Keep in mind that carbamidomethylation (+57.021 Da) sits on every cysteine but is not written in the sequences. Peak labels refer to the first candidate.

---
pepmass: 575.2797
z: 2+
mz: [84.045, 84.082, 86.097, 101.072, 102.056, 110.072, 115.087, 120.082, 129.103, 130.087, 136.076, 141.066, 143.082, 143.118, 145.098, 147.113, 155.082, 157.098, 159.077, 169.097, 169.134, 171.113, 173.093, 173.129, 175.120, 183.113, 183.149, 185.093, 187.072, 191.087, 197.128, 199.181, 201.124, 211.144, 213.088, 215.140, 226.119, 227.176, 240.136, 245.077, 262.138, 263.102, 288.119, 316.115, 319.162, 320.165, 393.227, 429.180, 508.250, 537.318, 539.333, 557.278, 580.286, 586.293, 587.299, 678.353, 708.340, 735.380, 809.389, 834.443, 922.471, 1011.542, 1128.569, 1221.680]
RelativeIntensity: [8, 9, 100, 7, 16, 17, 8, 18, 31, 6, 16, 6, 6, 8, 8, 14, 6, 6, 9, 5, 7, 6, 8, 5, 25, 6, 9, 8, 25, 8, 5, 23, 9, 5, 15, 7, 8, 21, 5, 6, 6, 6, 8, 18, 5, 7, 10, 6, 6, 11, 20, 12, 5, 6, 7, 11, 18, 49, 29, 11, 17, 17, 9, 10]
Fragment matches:
175.120,y1
393.227,y3
508.250,y4
678.353,y6
735.380,y7
834.443,y8
187.072,b2
316.115,b3
159.077,a2
288.119,a3
84.045,E-18 immonium
86.097,L/I immonium
102.056,E immonium
120.082,F immonium
Putative peptide: ADEVGGLDFAR
Confidence: 0.99
PTMs: none
Elemental formula: C49H76N14O18
Precursor mass error: -1.2 ppm
Bonds covered: 7 of 10
Observed mass: 1148.545 Da
Stretches of unproven order: A1-D2, G6-L7, F9-A10

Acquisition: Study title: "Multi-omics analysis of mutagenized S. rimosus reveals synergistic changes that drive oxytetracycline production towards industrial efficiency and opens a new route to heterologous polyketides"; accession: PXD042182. Sample organism: Streptomyces rimosus subsp. rimosus. The proteins were cleaved with trypsin. Instrument = Q Exactive HF. Fragment peaks have been charge-reduced to 1+ wherever their charge could be determined.